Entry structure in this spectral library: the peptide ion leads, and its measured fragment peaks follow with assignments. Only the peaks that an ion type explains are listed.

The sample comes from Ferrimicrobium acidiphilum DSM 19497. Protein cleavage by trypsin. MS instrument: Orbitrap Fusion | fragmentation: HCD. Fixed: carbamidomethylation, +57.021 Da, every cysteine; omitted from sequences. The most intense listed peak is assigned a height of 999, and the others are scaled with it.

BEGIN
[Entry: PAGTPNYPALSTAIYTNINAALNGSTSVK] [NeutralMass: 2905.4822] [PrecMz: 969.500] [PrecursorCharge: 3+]
|m/z|relative abundance|label|
|---:|---:|---:|
|327.17|222|b4+|
|578.31|324|y6+|
|683.32|261|b7-H2O+|
|692.36|344|y7+|
|701.33|754|b7+|
|805.44|331|y8+|
|869.42|255|b9+|
|876.48|555|y9+|
|947.51|323|y10+|
|963.83|202|prec-NH3+++|
|964.17|463|prec-NH3+++ 13C|
|982.50|343|b10+|
|1061.56|999|y11+|
|1174.64|278|y12+|
|1175.63|337|y12+ 13C|
|1223.62|236|b13-H2O+|
|1241.62|879|b13+|
|1288.69|299|y13+|
|1354.70|958|b14+|
|1389.72|371|y14+|
|1390.72|456|y14+ 13C|
|1517.76|193|b15+|
|1552.80|331|y15+|
|1553.80|415|y15+ 13C|
END
Confidence: 0.99